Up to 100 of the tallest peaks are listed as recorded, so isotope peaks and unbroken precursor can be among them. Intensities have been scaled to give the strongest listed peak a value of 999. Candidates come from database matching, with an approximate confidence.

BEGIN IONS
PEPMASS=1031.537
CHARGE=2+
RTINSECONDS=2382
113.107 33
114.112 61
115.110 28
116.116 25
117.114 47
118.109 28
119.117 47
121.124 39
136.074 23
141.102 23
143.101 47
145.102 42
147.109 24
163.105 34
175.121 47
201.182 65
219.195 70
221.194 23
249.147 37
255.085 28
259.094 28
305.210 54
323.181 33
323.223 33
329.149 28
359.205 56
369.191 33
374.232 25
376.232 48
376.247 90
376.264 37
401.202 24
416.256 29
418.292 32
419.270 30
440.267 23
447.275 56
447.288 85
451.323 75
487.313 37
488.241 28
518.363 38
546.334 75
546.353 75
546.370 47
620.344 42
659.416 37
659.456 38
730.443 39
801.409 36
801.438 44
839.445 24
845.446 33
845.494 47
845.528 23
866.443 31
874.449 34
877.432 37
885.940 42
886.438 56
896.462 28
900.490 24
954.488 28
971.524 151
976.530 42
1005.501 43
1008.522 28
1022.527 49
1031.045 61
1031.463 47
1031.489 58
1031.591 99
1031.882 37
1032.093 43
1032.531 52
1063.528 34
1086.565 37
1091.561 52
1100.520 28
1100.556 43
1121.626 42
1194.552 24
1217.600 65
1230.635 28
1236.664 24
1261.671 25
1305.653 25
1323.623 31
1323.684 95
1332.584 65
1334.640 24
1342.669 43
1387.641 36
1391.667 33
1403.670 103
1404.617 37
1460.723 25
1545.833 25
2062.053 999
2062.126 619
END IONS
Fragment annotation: 175.121 -> y1 +R, 416.256 -> y3 +QL, 487.313 -> y4 +A, 801.409 -> y7 +GQE, 900.490 -> y8 +V, 971.524 -> y9 +A, 1086.565 -> y10 +D, 1217.600 -> y11 +M, 1332.584 -> y12 +D, 1403.670 -> y13 +A, 376.247 -> b1 +[iTRAQ8plex]-A, 447.288 -> b2 +A, 546.353 -> b3 +V, 659.456 -> b4 +L, 845.494 -> b6 +AD, 976.530 -> b7 +M, 1091.561 -> b8 +D, 1261.671 -> b10 +AV, 954.488 -> y9-NH3, 518.363 -> a3, 1022.527 -> parent-H2O++, 329.149 -> QEA internal, 305.210 -> cleaved tag, 113.107 -> tag reporter, 114.112 -> tag reporter, 115.110 -> tag reporter, 116.116 -> tag reporter, 117.114 -> tag reporter, 118.109 -> tag reporter, 119.117 -> tag reporter
Best hit: [iTRAQ8plex]-AAVLADMDAVGQEAQLR (prob. 0.99)
PTMs: an iTRAQ 8-plex tag on the N-terminus | Molecular formula: C80[13C]7H148N25[15N]O29S | Calculated monoisotopic mass: 2061.0831 Da | Matched intensity: 26% | Residues whose order the peaks leave open: G11-E13, Q15-L16

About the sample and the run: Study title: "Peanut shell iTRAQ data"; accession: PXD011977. The sample analysed here came from Arachis hypogaea. Recorded for this sample: run type: fraction series; material: shell; extract: high-pH reversed-phase peptide fraction; itraq channels: mixed treatment conditions. Proteins were subjected to digestion with trypsin. MS used: TripleTOF 5600.